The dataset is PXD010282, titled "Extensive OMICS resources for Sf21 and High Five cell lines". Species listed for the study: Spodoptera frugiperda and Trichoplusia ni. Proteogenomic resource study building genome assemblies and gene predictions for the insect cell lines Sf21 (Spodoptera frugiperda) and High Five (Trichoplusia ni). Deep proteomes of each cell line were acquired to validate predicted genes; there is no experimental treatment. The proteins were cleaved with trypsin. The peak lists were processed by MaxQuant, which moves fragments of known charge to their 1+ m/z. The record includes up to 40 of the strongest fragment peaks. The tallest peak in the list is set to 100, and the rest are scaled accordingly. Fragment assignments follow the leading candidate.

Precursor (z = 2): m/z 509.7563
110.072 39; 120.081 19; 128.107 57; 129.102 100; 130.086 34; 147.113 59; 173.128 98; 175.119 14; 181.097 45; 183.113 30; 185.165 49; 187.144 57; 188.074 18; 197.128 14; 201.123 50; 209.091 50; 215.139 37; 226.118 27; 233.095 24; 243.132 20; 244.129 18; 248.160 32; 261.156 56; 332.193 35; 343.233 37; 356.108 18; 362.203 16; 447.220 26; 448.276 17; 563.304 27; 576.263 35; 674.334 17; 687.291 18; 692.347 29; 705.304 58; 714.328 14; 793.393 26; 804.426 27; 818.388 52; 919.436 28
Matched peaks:
y1 +K 147.11
y2 +N 261.16
y3 +A 332.19
y4 +D 447.22
y5 +E 576.26
y6 +E 705.30
y7 +L 818.39
y8 +T 919.44
b2 +VT 201.12
y1-H2O 129.10
y1-NH3 130.09
y2-NH3 244.13
y6-H2O 687.29
b2-H2O 183.11
a2 173.13
internal TL-CO 187.14
internal TL-H2O 197.13
internal TL 215.14
internal LE 243.13
Proposed sequence: VTLEEDANK [99%]
Modifications: none
Elemental formula: C42H71N11O18
Monoisotopic mass: 1017.4979 Da
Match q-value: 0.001
Neutral mass: 1017.498 Da
Order taken from the database: none